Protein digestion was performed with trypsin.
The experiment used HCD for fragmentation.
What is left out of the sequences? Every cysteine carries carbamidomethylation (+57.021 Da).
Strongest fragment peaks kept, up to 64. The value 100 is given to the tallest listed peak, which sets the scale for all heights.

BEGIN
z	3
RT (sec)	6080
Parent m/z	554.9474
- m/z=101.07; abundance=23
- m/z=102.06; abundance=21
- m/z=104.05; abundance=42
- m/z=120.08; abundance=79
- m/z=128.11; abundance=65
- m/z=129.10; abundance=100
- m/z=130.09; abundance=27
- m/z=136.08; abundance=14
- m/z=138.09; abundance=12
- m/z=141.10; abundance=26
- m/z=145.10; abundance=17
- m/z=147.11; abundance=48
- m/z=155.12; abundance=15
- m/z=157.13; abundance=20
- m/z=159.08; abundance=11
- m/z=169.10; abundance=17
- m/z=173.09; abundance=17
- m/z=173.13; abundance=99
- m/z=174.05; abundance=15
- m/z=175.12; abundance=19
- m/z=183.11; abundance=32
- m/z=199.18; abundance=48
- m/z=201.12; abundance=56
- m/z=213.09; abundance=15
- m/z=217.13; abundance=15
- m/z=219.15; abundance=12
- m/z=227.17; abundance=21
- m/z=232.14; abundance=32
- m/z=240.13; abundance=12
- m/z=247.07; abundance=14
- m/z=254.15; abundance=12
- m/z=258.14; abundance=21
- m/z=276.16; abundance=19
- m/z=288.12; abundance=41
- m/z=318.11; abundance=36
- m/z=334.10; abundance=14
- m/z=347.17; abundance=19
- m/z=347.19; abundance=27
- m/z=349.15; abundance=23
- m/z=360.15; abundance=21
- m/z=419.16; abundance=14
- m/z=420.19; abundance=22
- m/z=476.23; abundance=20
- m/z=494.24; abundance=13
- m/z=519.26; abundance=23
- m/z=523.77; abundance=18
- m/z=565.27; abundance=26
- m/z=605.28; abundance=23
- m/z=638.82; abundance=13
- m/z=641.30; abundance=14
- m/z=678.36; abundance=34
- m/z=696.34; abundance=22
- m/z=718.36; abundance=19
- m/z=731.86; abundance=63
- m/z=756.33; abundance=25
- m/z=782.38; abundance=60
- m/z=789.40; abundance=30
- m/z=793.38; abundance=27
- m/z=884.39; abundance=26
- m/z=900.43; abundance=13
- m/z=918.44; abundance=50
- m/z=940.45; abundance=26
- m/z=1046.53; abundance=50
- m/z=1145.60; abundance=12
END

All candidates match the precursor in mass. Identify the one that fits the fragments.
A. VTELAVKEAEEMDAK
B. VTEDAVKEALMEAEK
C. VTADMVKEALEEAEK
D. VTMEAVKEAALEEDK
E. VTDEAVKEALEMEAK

C
Tally of matched b and y ions: 4 for A, 7 for B, 16 for C, 4 for D and 5 for E.

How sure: very high
Interpreted peaks: E immonium = 102.06; M immonium = 104.05; y1-H2O = 129.10; y1-NH3 = 130.09; int. TA-CO = 145.10; y1 = 147.11; int. TA = 173.09; a2 = 173.13; b2-H2O = 183.11; b2 = 201.12; int. DM = 247.07; b3-H2O = 254.15; y2-H2O = 258.14; y2 = 276.16; int. TAD = 288.12; int. ADM = 318.11; y3 = 347.19; int. TADM = 419.16; y4 = 476.23; y9++ = 523.77; y5 = 605.28; y11++ = 638.82; y12++ = 696.34; y6 = 718.36; y13++ = 731.86; y14++ = 782.38; y7 = 789.40; y8-H2O = 900.43; y8 = 918.44; y9 = 1046.53; y10 = 1145.60